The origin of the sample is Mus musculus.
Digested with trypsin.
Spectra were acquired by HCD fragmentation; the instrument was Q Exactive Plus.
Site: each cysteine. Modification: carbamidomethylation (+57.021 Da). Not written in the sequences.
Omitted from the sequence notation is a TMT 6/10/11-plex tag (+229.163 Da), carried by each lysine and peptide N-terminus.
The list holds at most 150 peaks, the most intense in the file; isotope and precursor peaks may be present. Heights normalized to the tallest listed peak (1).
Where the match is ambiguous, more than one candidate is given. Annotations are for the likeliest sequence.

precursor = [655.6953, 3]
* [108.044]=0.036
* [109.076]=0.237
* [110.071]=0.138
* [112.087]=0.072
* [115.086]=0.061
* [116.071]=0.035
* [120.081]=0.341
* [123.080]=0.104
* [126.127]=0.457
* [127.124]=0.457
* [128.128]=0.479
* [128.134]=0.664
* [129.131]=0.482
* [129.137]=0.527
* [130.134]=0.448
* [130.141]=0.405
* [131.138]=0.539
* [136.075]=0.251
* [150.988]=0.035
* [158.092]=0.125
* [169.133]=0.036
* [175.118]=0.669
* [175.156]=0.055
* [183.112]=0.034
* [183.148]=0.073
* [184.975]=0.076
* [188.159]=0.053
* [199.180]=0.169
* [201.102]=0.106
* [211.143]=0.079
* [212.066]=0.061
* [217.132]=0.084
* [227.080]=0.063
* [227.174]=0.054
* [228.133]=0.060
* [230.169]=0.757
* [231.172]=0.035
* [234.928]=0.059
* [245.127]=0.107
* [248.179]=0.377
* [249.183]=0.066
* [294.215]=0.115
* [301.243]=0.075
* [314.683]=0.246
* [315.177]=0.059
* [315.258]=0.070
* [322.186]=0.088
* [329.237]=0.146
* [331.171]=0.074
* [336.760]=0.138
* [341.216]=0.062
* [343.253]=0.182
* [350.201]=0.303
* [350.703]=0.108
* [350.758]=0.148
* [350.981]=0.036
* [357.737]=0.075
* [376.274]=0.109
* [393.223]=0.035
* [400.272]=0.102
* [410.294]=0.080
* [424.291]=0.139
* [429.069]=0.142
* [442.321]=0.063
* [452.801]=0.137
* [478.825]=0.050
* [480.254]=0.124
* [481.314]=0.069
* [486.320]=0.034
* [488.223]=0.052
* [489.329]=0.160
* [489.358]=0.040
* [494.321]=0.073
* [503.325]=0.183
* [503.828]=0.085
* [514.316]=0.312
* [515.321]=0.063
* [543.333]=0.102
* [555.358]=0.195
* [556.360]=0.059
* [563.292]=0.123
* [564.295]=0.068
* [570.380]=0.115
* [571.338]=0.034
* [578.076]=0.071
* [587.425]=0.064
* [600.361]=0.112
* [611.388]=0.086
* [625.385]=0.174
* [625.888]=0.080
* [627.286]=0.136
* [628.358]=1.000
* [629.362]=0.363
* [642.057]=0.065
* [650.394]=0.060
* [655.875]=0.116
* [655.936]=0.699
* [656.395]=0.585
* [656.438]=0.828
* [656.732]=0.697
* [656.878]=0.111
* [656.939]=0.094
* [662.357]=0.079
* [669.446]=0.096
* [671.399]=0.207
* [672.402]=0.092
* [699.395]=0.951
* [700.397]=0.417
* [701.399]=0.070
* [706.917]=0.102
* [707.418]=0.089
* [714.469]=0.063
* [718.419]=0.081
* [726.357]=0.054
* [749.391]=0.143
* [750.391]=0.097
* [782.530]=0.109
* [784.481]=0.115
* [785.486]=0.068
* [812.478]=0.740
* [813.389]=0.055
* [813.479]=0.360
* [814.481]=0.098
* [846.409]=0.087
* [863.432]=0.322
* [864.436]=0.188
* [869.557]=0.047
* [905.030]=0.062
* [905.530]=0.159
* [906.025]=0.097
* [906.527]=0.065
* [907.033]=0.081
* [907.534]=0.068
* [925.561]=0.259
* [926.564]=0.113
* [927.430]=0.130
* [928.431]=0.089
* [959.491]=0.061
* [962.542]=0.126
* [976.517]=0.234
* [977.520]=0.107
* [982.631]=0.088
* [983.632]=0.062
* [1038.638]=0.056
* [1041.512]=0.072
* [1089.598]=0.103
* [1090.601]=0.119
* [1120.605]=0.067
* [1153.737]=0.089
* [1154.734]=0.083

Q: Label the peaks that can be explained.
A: 175.118 y1, 322.186 y2, 393.223 y3, 480.254 y4, 627.286 y5, 726.357 y6, 813.389 y7, 927.430 y8, 343.253 b1, 400.272 b2, 514.316 b3, 628.358 b4, 699.395 b5, 812.478 b6, 925.561 b7, 1038.638 b8, 158.092 y1-17, 563.292 y5-64, 662.357 y6-64, 749.391 y7-64, 863.432 y8-64, 976.517 y9-64, 1089.598 y10-64, 315.258 a1, 486.320 a3, 600.361 a4, 671.399 a5, 784.481 a6, 341.216 internal-LLN, 112.087 R-17 immonium, 120.081 F immonium, 230.169 intact tag, 126.127 tag reporter, 127.124 tag reporter, 128.128 tag reporter, 128.134 tag reporter, 129.131 tag reporter, 129.137 tag reporter, 130.134 tag reporter, 130.141 tag reporter, 131.138 tag reporter, 231.172 intact tag iso1, 515.321 b3 iso1, 564.295 y5-64 iso1, 629.362 b4 iso1, 672.402 a5 iso1, 700.397 b5 iso1, 701.399 b5 iso2, 750.391 y7-64 iso1, 785.486 a6 iso1, 813.479 b6 iso1, 814.481 b6 iso2, 864.436 y8-64 iso1, 926.564 b7 iso1, 928.431 y8 iso1, 977.520 y9-64 iso1, 1090.601 y10-64 iso1

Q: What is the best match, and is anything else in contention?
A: LGNNALLLNSVM[+15.9949]SAFR
Est. probability: 99%

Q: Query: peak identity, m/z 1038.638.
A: The m/z 1038.638 peak is b8, meaning the first 8 residues (LGNNALLL), charge 1+.

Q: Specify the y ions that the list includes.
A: y1, y2, y3, y4, y5, y6, y7 and y8.

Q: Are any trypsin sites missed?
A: No missed cleavages.

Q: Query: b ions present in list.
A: b1, b2, b3, b4, b5, b6, b7 and b8.